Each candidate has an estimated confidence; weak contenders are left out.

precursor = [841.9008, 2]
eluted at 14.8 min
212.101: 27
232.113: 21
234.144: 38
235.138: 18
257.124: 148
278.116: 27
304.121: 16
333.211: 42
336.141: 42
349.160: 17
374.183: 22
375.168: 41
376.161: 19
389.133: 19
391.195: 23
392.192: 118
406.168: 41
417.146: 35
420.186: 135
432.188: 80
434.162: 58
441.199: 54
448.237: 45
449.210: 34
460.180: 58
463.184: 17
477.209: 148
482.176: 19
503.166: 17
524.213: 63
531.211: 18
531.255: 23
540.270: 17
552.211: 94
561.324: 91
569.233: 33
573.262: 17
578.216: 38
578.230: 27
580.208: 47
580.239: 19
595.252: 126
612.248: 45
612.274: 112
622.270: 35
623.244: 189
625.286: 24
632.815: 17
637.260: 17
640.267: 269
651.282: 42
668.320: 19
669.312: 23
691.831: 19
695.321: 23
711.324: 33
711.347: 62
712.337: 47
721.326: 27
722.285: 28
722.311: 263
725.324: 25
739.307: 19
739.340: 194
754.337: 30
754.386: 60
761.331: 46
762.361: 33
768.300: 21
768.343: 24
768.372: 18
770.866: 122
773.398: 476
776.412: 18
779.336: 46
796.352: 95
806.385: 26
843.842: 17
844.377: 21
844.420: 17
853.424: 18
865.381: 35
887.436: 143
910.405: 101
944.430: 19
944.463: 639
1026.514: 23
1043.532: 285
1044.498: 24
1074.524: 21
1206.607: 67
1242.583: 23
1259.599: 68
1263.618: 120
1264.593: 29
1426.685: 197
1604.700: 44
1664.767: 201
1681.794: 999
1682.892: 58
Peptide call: AANYGYVGNPDLDVSK (confidence 99%)
Modified residues: none
Molecular formula: C74H111N19O26
Share of listed intensity explained: 58%
Bond coverage: 13 of 15
Taxon: Akkermansia muciniphila
Precursor neutral mass: 1681.787 Da
Peptide ends: one end was not made by the enzyme
Marked peaks: y2+ +SK 234.144, y3+ +V 333.211, y4+ +D 448.237, y5+ +L 561.324, y7+ +PD 773.398, y8+ +N 887.436, y9+ +G 944.463, y10+ +V 1043.532, y11+ +Y 1206.607, y12+ +G 1263.618, y13+ +Y 1426.685, y14++ +N 770.866, y15++ +A 806.385, b3+ +AAN 257.124, b4+ +Y 420.186, b5+ +G 477.209, b6+ +Y 640.267, b7+ +V 739.340, b8+ +G 796.352, b9+ +N 910.405, y10-NH3+ 1026.514, y14-NH3++ 762.361, b5-NH3+ 460.180, b6-H2O+ 622.270, b6-NH3+ 623.244, b7-H2O+ 721.326, b7-NH3+ 722.311, b8-NH3+ 779.336, a4+ 392.192, a5+ 449.210, a6+ 612.274, a7+ 711.347, internal-NP 212.101, internal-ANYG 406.168, internal-PDLD 441.199

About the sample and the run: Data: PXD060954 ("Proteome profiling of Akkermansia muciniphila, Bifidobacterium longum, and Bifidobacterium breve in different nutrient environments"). This one is from Akkermansia muciniphila ATCC BAA-835. Conditions of this sample: strain: ATCC BAA-835; treatment: monoculture; medium: BHI base medium; material: cell pellet; time: 24 h. Digest: trypsin. MS/MS acquired on timsTOF Pro.